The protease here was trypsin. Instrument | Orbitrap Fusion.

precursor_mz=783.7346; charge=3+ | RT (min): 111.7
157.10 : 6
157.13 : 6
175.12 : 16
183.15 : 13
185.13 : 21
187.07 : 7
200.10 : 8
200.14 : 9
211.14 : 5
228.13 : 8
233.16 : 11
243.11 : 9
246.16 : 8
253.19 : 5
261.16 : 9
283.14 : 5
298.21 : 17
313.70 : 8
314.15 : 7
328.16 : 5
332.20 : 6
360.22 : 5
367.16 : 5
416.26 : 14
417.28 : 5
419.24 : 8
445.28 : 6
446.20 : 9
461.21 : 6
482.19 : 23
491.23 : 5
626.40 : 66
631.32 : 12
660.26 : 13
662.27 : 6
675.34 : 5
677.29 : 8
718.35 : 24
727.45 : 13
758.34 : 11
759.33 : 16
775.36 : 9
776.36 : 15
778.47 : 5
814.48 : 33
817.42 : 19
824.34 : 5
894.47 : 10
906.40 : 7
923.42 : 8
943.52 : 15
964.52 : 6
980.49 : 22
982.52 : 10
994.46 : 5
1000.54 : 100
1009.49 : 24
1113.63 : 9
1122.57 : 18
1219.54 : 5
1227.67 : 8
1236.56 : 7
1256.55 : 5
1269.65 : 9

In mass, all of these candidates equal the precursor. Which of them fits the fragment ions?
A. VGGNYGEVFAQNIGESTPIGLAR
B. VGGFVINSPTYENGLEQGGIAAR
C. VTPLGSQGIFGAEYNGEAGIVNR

Option A.

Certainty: 0.99
Fragment matches: 157.10 b2; 157.13 internal LA-CO; 175.12 y1; 183.15 internal PI-CO; 185.13 internal LA; 187.07 internal GE; 200.10 internal AQ; 200.14 internal NI-CO; 211.14 internal PI; 228.13 internal NI; 243.11 internal QN; 246.16 y2; 313.70 y6 2+; 314.15 internal AQN; 328.16 b4; 416.26 y4; 461.21 internal FAQN; 491.23 b5; 626.40 y6; 660.26 b7-NH3; 677.29 b7; 727.45 y7; 758.34 b8-H2O; 759.33 b8-NH3; 776.36 b8; 814.48 y8; 906.40 b9-NH3; 923.42 b9; 943.52 y9; 994.46 b10; 1000.54 y10; 1113.63 y11; 1219.54 b12-NH3; 1227.67 y12; 1236.56 b12
Likely co-fragmented peptide: SPEANYLPGPDDIYVSPDMIR (3+), giving 419.24 y3; 631.32 y5; 718.35 y6; 775.36 b7; 817.42 y7; 980.49 y8; 1256.55 b12